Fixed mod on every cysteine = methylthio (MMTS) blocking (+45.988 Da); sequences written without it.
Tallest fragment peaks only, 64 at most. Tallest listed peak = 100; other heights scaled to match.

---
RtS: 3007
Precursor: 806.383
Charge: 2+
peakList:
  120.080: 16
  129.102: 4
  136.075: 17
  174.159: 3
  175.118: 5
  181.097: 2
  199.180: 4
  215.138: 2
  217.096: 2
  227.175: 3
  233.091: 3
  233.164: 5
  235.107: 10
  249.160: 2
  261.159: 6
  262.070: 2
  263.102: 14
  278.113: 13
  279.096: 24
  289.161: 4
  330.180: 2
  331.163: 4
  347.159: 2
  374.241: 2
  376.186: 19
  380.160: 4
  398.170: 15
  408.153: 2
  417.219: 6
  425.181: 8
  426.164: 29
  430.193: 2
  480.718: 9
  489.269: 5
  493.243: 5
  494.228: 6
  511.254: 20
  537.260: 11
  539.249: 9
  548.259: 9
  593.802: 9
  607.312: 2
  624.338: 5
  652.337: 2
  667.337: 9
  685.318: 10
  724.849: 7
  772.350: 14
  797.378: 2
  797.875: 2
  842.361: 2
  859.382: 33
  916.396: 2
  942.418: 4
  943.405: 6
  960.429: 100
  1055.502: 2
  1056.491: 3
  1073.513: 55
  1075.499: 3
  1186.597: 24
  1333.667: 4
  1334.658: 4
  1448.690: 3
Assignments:
y1: 175.118
y2: 289.161
y3: 417.219
y4: 548.259
y5: 685.318
y6: 772.350
y7: 859.382
y7^2: 430.193
y8: 960.429
y8^2: 480.718
y9: 1073.513
y9^2: 537.260
y10: 1186.597
y10^2: 593.802
y11: 1333.667
y11^2: 667.337
y12: 1448.690
y12^2: 724.849
b2: 279.096
b3: 426.164
b4: 539.249
b5: 652.337
y7-NH3: 842.361
y8-H2O: 942.418
y8-NH3: 943.405
y9-H2O: 1055.502
y9-NH3: 1056.491
b2-NH3: 262.070
b3-H2O: 408.153
a3: 398.170
a4: 511.254
a5: 624.338
precursor-H2O^2: 797.378
precursor-NH3^2: 797.875
internal-LI-CO: 199.180
internal-IT: 215.138
internal-LI: 227.175
internal-FL-CO: 233.164
internal-N(deam)F-CO: 235.107
internal-FL: 261.159
internal-N(deam)F: 263.102
internal-FLI: 374.241
internal-N(deam)FL: 376.186
internal-N(deam)FLI: 489.269
immonium F: 120.080
immonium Y: 136.075
Proposed peptide: YN(deam)FLITSSHMQNR
Posterior probability: 99%
Calculated monoisotopic mass: 1610.7511 Da
Share of listed intensity explained: 88%
Backbone bonds with an ion: 12 of 12
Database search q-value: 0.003
Order not shown by the fragments: none

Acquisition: Digest: trypsin. Fragmentation technique: HCD.